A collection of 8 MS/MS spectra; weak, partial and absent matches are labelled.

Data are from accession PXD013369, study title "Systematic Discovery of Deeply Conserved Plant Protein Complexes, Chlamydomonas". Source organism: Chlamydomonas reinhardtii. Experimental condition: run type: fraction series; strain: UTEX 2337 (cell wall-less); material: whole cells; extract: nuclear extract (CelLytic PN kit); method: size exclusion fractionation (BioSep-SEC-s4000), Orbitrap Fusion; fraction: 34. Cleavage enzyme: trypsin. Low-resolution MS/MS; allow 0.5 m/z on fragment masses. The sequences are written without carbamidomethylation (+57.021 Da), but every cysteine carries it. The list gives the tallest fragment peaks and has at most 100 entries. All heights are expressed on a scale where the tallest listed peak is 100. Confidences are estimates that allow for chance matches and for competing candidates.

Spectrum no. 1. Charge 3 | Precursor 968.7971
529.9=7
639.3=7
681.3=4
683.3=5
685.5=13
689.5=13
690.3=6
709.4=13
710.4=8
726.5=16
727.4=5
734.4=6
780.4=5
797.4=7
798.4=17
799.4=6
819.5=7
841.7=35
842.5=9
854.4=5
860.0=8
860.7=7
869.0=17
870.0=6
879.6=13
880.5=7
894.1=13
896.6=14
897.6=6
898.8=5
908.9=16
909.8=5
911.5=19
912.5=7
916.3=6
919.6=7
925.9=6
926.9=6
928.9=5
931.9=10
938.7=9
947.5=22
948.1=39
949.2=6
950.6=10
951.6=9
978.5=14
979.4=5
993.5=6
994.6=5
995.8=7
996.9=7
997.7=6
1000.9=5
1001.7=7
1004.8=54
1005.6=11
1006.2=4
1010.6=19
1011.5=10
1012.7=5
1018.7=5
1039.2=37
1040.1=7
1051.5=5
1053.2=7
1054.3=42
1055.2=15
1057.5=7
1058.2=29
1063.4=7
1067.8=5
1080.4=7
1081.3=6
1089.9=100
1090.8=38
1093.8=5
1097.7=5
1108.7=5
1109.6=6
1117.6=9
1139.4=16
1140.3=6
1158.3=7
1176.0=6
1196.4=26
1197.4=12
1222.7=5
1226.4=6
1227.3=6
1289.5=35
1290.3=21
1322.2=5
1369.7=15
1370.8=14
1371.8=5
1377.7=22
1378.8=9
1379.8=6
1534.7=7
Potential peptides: {"YYWNVAVNPDPSKPYVVLDM(ox)TSSGGK as its M+1 isotope": "85%", "YYWNVAVN(deam)PDPSKPYVVLDM(ox)TSSGGK": "15%"}
Elemental formula: C132H195N31O41S
Observed mass: 2903.369 Da (M+1 peak)
Peak identities, assuming the first:
- 1089.9: y21^2
- 1004.8: y19^2
- 1054.3: y20^2
- 841.7: y16^2
- 1289.5: y24^2
- 1196.4: y23^2
- 947.5: b16^2 or y18^2
- 911.5: y9
- 1010.6: y10 or b8
- 798.4: y8
- 1139.4: y22^2
- 726.5: b5
- 1369.7: y13
- 896.6: b7
- 685.5: y13^2
- 879.6: b7-NH3
- 709.4: b5-NH3
- 938.7: b16-H2O^2 or y18-H2O^2
- 710.4: b5-NH3 isotope
- 1534.7: b13
- 797.4: b6
- 880.5: b7-NH3 isotope
- 912.5: y9 isotope
- 799.4: y8 isotope
- 1109.6: y11
- 897.6: b7 isotope
- 1222.7: b10
- 1322.2: b23^2
- 727.4: b5 isotope

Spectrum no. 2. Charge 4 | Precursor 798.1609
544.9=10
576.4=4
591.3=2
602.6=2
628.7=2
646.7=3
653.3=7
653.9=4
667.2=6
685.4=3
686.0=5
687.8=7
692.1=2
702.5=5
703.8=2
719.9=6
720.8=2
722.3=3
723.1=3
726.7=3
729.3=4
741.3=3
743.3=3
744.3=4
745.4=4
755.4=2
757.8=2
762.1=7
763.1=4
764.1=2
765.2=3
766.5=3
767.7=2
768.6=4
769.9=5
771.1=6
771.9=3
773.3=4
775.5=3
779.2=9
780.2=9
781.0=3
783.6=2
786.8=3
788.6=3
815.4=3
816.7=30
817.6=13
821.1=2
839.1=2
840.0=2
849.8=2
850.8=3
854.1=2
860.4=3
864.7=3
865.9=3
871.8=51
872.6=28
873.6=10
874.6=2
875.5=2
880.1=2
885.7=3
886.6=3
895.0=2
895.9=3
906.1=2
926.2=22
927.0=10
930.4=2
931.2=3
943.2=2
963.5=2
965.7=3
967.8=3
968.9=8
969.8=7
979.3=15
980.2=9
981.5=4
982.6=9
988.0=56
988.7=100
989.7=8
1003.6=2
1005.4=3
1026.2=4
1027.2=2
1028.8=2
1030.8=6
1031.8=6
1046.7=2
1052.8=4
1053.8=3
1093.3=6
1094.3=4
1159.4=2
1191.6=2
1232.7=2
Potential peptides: {"LIGEYPDPAKFPDIPGFNPHGLGVSWVHK as its M+2 isotope": "98%"}
Elemental formula: C152H219N37O39
Observed mass: 3188.614 Da (M+2 peak)
Peak identities:
- 988.0: y27^3
- 871.8: y24^3
- 816.7: y15^2
- 926.2: y25^3
- 979.3: y18^2
- 544.9: y15^3
- 779.2: b14^2
- 982.6: y9
- 968.9: y26^3 or b27^3
- 576.4: b5
- 755.4: y6

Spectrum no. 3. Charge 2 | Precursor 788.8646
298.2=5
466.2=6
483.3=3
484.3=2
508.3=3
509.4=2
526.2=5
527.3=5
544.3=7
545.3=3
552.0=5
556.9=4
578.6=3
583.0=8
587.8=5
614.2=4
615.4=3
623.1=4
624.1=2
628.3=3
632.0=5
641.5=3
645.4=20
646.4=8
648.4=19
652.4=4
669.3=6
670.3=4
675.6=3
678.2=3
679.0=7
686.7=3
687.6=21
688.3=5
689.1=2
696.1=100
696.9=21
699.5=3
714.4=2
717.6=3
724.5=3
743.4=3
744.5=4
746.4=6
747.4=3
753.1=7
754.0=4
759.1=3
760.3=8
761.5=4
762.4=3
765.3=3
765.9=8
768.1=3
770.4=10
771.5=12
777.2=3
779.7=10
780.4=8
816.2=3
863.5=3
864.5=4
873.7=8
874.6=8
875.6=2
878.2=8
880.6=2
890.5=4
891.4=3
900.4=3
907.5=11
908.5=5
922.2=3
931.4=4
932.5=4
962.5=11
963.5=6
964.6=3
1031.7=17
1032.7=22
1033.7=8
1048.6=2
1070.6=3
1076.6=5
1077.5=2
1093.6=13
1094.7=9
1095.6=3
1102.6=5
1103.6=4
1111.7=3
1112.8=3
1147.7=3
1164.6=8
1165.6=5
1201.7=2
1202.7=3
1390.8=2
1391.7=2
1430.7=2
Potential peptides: {"ANPEAWFDNRNNK as its M+1 isotope": "99%"}
Elemental formula: C68H98N22O22
Observed mass: 1575.715 Da (M+1 peak)
Peak identities:
- 696.1: y11^2
- 645.4: y5
- 1093.6: y8
- 907.5: y7
- 779.7: parent-H2O^2
- 1094.7: y8 isotope
- 583.0: y9^2
- 646.4: y5 isotope
- 760.3: y6
- 1164.6: y9
- 466.2: b5-NH3
- 669.3: b6
- 908.5: y7 isotope
- 1165.6: y9 isotope
- 761.5: y6 isotope
- 652.4: b6-NH3
- 931.4: b8
- 628.3: y5-NH3
- 483.3: b5
- 1390.8: y11
- 1391.7: y11 isotope
- 1201.7: b10

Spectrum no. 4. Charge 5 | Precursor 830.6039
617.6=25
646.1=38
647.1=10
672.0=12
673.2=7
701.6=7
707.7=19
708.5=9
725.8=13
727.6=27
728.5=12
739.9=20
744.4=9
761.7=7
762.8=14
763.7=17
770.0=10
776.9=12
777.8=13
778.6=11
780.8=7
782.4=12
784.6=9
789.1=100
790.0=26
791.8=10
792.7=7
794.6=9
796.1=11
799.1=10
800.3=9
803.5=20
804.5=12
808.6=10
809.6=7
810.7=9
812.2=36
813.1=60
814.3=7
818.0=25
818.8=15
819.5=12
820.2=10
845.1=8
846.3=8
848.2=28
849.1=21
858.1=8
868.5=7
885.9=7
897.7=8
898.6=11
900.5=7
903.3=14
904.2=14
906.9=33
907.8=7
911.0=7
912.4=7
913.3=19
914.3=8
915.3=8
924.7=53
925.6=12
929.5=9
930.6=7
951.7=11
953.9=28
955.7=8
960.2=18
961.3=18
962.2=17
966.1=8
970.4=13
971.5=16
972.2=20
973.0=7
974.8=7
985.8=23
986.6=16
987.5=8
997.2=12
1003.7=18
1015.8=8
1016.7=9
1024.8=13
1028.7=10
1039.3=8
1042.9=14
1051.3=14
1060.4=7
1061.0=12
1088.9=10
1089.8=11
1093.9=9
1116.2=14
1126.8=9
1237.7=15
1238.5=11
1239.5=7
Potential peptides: {"CILNKPTPDQKVEDGEFEENEVYAVDIVVSSGEGKPR as its M+1 isotope": "50%", "CILN(deam)KPTPDQKVEDGEFEENEVYAVDIVVSSGEGKPR": "5%", "anything else": "45%"}
Observed mass: 4147.983 Da (M+1 peak)
Peak identities, assuming the first:
- 789.1: y15^2
- 924.7: b8
- 960.2: y18^2
- 1051.3: b18^2
- 1024.8: y19^2
- 925.6: b8 isotope

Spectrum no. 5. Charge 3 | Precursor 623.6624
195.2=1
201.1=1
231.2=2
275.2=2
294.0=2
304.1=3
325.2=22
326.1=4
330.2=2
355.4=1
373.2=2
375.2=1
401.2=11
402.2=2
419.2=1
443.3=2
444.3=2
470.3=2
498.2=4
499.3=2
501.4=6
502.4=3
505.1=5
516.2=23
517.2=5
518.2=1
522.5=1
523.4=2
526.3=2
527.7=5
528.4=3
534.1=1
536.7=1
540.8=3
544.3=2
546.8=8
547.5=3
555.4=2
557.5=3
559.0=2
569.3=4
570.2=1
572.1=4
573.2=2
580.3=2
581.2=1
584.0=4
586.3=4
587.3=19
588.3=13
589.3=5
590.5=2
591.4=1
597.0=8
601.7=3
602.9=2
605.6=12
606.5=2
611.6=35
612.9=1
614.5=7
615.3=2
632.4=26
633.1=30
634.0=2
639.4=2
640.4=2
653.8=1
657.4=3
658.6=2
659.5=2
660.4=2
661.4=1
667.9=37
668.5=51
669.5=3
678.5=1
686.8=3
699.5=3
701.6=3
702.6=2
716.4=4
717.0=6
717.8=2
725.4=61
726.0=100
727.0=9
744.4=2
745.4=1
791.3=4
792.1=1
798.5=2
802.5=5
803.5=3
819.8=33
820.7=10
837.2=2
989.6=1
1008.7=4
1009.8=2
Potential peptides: {"ETGMDAPGTPLVLPVDKK as its M+1 isotope": "99%"}
Elemental formula: C82H138N20O27S
Observed mass: 1867.965 Da (M+1 peak)
Peak identities:
- 725.4: y14^2
- 667.9: y13^2
- 819.8: y16^2
- 632.4: y12^2
- 516.2: b5-H2O
- 587.3: b6-H2O
- 401.2: b4-H2O
- 517.2: b5-H2O isotope
- 505.1: y9^2
- 584.0: y11^2
- 586.3: y5
- 1008.7: y9
- 699.5: y6
- 402.2: b4-H2O isotope
- 373.2: y3-NH3
- 555.4: y10^2
- 1009.8: y9 isotope

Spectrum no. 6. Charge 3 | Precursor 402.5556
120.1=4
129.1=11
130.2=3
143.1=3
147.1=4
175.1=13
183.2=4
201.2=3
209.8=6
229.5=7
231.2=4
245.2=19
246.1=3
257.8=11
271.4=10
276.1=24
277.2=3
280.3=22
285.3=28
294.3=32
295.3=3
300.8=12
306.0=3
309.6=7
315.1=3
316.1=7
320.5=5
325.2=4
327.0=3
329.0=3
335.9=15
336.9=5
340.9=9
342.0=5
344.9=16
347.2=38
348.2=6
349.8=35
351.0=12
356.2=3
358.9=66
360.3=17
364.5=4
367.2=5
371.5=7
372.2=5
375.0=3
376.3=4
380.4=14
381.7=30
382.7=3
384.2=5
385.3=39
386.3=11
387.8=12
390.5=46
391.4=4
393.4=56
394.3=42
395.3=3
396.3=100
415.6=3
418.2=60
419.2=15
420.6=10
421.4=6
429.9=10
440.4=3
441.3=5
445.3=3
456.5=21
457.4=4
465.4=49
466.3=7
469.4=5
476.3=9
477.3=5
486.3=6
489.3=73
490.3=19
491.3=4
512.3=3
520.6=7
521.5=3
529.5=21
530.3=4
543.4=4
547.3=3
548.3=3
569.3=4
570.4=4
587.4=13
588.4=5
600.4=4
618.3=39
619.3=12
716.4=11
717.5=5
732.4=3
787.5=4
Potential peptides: {"FKPLTEAAAEK as its M+1 isotope": "99%"}
Elemental formula: C55H89N13O17
Observed mass: 1204.645 Da (M+1 peak)
Peak identities:
- 396.3: parent-H2O^3
- 489.3: y5
- 358.9: b6^2
- 418.2: y4
- 465.4: y9^2 or b9^2
- 385.3: b7-H2O^2
- 618.3: y6
- 347.2: y3
- 349.8: b6-H2O^2
- 294.3: b5^2
- 285.3: b5-H2O^2
- 276.1: y2 or b2
- 456.5: b9-H2O^2 or y9-H2O^2
- 529.5: y10^2
- 245.2: y5^2
- 490.3: y5 isotope
- 360.3: y7^2
- 419.2: y4 isotope
- 587.4: b5
- 300.8: y6-H2O^2
- 619.3: y6 isotope
- 129.1: y1-H2O
- 716.4: b6
- 429.9: b8^2
- 486.3: b4
- 588.4: b5 isotope
- 717.5: b6 isotope
- 787.5: b7
- 147.1: y1
- 356.2: b3-NH3

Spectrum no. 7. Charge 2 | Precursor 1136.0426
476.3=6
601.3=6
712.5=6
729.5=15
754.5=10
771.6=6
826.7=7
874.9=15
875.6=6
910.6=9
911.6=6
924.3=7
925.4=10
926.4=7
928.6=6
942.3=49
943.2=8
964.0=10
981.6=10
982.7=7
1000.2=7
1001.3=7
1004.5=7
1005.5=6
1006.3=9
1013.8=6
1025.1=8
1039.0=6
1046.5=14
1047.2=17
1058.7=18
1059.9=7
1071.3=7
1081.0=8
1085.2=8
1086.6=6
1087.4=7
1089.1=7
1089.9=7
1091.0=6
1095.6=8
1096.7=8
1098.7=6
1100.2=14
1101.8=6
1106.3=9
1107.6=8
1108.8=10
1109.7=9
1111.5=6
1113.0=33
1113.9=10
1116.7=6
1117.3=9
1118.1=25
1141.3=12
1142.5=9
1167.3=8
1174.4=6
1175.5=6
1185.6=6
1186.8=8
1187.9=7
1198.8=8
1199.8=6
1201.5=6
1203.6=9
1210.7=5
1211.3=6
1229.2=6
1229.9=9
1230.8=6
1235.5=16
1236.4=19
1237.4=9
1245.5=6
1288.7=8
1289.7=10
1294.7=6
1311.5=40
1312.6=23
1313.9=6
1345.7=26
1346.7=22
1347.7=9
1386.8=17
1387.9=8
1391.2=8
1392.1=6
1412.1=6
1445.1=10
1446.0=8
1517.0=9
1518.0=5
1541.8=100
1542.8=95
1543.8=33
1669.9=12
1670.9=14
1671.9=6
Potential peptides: {"IMVAWQPVGFCAGVYDMAVR as its M+1 isotope": "99%"}
Elemental formula: C103H156N26O26S3
Observed mass: 2270.071 Da (M+1 peak)
Peak identities:
- 1541.8: y14
- 1542.8: y14 isotope
- 1345.7: y12
- 1346.7: y12 isotope
- 729.5: b6
- 1670.9: y15 isotope
- 1669.9: y15
- 754.5: y6
- 1289.7: b11
- 964.0: y17^2
- 981.6: y9
- 1517.0: b14
- 910.6: y8
- 1288.7: y11
- 982.7: b9
- 601.3: b5
- 771.6: y14^2
- 928.6: y16^2
- 476.3: y4
- 712.5: b6-NH3
- 911.6: y8 isotope
- 1518.0: b14 isotope

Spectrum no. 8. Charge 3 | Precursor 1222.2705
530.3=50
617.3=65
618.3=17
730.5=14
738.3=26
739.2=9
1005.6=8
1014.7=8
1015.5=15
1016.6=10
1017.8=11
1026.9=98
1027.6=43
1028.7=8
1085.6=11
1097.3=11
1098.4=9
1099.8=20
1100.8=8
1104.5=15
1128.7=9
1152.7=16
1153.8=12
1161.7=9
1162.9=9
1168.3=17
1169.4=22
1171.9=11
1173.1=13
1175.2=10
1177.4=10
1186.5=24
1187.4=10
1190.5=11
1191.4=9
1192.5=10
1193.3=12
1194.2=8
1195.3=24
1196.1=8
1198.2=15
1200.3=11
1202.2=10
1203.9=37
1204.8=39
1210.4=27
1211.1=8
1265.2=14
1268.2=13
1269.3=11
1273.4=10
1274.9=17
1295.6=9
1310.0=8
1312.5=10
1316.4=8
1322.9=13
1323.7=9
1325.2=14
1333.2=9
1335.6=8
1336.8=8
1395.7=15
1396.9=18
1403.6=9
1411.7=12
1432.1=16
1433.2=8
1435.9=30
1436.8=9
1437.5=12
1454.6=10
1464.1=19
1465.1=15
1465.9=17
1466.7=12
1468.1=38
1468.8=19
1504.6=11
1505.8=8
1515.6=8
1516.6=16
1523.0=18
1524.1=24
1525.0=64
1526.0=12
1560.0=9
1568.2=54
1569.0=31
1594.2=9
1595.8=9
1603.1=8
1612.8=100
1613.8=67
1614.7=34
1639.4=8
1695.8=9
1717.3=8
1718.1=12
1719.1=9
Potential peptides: {"GGYDPTFPQATTSAAFPPAVFDLLALDGLLSPEER as its M+1 isotope": "75%", "GGYDPTFPQ(deam)ATTSAAFPPAVFDLLALDGLLSPEER": "15%"}
Observed mass: 3663.790 Da (M+1 peak)
Peak identities, assuming the first:
- 1612.8: b16
- 1026.9: y19^2
- 1613.8: b16 isotope
- 617.3: y5
- 1568.2: b31^2
- 530.3: y4
- 1468.1: b29^2
- 738.3: b7
- 1464.1: y28^2
- 618.3: y5 isotope
- 1465.9: b15
- 1015.5: y9
- 1325.2: b26^2
- 1265.2: y24^2
- 730.5: y6
- 1466.7: b15 isotope
- 1312.5: y12
- 1016.6: y9 isotope
- 1295.6: a13 or y12-NH3
- 1128.7: y10
- 739.2: b7 isotope
- 1595.8: b16-NH3